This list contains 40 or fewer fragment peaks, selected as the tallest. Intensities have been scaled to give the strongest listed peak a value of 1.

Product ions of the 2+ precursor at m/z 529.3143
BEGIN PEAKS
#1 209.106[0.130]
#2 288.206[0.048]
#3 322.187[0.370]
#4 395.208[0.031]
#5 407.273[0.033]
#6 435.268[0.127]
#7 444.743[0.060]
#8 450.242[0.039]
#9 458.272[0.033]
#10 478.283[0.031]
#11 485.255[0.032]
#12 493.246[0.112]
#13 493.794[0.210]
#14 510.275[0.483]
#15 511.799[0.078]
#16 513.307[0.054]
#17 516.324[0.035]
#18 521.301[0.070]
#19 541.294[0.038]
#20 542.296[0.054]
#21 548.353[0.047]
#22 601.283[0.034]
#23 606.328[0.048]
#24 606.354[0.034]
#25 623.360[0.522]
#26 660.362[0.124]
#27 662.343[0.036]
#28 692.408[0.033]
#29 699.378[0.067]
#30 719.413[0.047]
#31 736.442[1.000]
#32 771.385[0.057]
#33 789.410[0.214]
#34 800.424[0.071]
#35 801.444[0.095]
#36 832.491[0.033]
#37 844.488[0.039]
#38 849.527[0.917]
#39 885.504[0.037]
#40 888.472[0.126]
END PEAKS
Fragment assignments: 209.106 [b2] | 322.187 [b3] | 395.208 [y3-H2O] | 407.273 [a4] | 435.268 [b4] | 493.246 [y4-NH3] | 493.794 [y8^2] | 510.275 [y4] | 548.353 [b5] | 606.328 [y5-NH3] | 623.360 [y5] | 719.413 [y6-NH3] | 736.442 [y6] | 832.491 [y7-NH3] | 849.527 [y7]
Rank 1: AHLILPTHR
Est. probability: 99%
Mods: none
Chemical formula: C48H80N16O11
Theoretical neutral mass: 1056.6192 Da
Error: -4.9 ppm
Bonds covered: 5 of 8
Precursor neutral mass: 1056.614 Da

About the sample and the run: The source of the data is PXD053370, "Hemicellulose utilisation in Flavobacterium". This sample is of Flavobacterium sp. F52 origin. Sample conditions: material: whole cells; medium: minimal A medium with glucose. Cleavage enzyme: trypsin. The instrument was Orbitrap Fusion.